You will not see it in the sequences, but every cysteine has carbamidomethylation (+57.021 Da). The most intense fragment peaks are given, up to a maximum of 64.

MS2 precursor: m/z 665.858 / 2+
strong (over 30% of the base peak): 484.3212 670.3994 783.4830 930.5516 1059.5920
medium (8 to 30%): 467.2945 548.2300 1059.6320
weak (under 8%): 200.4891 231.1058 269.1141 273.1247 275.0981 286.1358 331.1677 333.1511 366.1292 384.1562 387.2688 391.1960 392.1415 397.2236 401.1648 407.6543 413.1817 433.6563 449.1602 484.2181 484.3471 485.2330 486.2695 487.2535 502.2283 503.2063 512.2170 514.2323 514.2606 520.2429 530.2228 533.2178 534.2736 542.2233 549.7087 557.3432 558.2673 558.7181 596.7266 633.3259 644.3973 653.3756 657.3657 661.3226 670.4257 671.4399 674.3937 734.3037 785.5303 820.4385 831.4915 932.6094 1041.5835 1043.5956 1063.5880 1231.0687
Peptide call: DGVEFLWPVLR (prob. 0.99)
PTMs: none | Molecular formula: C64H95N15O16 | Share of listed intensity explained: 78% | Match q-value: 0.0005 | Observed mass: 1329.701 Da
What each peak is: 387.27 = y3+ | 484.32 = y4+ | 670.40 = y5+ | 783.48 = y6+ | 930.55 = y7+ | 1059.59 = y8+ | 401.16 = b4+ | 548.23 = b5+ | 467.29 = y4-NH3+ | 653.38 = y5-NH3+ | 1041.58 = y8-H2O+ | 530.22 = b5-H2O+ | 286.14 = internal GVE | 397.22 = internal LWP

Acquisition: Proteins were subjected to digestion with trypsin. Instrument of acquisition: timsTOF Pro.